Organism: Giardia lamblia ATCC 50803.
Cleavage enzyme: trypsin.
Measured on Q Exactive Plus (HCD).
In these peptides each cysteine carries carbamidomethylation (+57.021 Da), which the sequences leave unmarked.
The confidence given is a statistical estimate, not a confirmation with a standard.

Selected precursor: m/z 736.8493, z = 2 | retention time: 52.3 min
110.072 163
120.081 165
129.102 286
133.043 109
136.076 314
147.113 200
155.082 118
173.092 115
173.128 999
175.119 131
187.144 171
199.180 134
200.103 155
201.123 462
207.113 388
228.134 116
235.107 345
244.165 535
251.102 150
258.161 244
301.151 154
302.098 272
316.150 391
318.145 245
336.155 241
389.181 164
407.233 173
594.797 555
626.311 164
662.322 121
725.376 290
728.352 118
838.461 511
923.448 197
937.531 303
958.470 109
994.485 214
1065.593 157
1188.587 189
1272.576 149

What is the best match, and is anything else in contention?
SLDYASNESVYPK (confidence 99%)

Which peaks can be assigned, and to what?
* 129.102 = y1-H2O
* 136.076 = imm Y
* 147.113 = y1
* 173.128 = a2
* 201.123 = b2
* 244.165 = y2
* 316.150 = b3
* 407.233 = y3
* 923.448 = y8
* 994.485 = y9
* 1272.576 = y11